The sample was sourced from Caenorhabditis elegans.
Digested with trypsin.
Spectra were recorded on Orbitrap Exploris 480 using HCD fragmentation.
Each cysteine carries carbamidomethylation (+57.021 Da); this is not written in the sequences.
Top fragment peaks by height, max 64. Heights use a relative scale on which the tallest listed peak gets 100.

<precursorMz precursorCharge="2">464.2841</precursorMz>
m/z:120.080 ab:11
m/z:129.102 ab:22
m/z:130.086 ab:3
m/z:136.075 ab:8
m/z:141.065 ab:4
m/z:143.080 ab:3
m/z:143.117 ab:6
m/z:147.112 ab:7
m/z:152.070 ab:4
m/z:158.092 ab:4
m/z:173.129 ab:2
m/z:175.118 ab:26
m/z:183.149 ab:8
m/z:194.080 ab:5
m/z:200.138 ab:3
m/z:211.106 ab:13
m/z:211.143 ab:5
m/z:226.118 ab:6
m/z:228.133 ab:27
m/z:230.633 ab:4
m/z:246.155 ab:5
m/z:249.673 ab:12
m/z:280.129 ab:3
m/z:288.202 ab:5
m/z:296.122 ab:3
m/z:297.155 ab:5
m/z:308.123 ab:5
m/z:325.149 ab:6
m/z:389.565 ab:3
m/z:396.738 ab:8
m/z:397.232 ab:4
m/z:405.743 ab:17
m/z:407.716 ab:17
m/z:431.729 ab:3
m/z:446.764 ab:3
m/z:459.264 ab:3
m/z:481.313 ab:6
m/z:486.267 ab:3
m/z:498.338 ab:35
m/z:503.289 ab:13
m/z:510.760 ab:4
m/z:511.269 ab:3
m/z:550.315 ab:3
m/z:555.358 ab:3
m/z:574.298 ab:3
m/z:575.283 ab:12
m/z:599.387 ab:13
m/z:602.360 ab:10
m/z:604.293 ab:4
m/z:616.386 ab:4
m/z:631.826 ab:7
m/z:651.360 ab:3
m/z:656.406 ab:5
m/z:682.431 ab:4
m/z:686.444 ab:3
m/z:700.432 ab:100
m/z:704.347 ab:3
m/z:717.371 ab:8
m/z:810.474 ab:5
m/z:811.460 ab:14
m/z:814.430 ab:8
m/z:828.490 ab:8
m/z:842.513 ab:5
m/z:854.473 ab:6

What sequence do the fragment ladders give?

Precursor m/z 464.2841, charge 2+, neutral mass 926.554 Da.

Series: y; read from: C-terminus; start: water plus a proton (19.018):
y1 175.118: +156.100 = R
y2 288.202: +113.084 = L/I
y4 498.338: +210.136 = tentatively L/I + P, order unknown
y5 599.387: +101.049 = T
y6 700.432: +101.045 = T
y7 828.490: +128.058 = Q
From the end of the y ladder to the whole peptide (MH+): 99.07 = V

Reading, N- to C-terminus: VQTT[gap 210.136]LR (unresolved stretches are given as masses). Mass does not tell L from I, so L stands for either.

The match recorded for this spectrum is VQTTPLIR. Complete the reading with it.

- PL: calculated 210.137, observed 210.136
Calculated mass 926.555 Da; observed 926.554 Da.

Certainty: 99%
Fragment annotation: 158.092 y1-NH3, 175.118 y1, 183.149 internal PL-CO, 200.138 a2, 211.106 b2-NH3, 211.143 internal PL, 228.133 b2, 249.673 y4^2, 288.202 y2, 405.743 y7-H2O^2, 481.313 y4-NH3, 498.338 y4, 599.387 y5, 700.432 y6, 810.474 y7-H2O, 811.460 y7-NH3, 828.490 y7